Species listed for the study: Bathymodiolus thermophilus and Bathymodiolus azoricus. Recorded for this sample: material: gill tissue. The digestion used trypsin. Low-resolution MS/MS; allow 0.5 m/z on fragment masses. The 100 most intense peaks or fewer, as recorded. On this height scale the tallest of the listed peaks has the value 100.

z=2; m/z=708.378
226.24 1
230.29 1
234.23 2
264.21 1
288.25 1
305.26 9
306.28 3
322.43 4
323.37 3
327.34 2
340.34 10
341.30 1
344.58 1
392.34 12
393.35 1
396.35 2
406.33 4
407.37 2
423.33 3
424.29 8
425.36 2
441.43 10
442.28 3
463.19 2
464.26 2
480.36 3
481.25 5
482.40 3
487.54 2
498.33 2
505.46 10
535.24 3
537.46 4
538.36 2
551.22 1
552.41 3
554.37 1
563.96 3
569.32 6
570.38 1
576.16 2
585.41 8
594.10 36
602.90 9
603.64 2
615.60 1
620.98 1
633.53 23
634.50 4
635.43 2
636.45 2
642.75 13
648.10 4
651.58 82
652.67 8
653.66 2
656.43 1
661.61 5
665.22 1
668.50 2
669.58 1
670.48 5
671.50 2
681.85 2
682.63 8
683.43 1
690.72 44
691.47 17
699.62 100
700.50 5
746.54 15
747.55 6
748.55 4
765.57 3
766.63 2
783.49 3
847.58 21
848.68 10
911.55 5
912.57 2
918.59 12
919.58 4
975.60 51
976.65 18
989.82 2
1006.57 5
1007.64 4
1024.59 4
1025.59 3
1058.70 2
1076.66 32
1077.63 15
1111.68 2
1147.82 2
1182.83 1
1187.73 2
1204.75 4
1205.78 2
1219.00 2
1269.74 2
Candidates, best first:
1. NPQTGATIQISASK 0.99
Mods: none | Molecular formula: C59H102N18O22 | Calculated monoisotopic mass: 1414.7416 Da | Explained intensity: 74% | Cleavages seen: 13 of 13 | Neutral mass: 1414.741 Da | Order not shown by the fragments: none
Ions assigned: 234.23: y2 | 305.26: y3 | 340.34: b3 | 392.34: y4 | 393.35: y4 13C | 423.33: b4-H2O | 424.29: b4-NH3 | 425.36: b4-NH3 13C | 441.43: b4 | 442.28: b4 13C | 480.36: b5-H2O | 481.25: b5-NH3 | 505.46: y5 | 552.41: b6-NH3 | 569.32: b6 | 570.38: b6 13C | 594.10: y12-H2O++ | 602.90: y12++ | 633.53: y6 | 634.50: y6 13C | 651.58: y13++ | 670.48: b7 | 671.50: b7 13C | 699.62: precursor-H2O++ | 746.54: y7 | 747.55: y7 13C | 765.57: b8-H2O | 766.63: b8-H2O 13C | 783.49: b8 | 847.58: y8 | 848.68: y8 13C | 911.55: b9 | 912.57: b9 13C | 918.59: y9 | 919.58: y9 13C | 975.60: y10 | 976.65: y10 13C | 1006.57: b10-H2O | 1024.59: b10 | 1025.59: b10 13C | 1058.70: y11-H2O | 1076.66: y11 | 1077.63: y11 13C | 1204.75: y12 | 1205.78: y12 13C | 1269.74: b13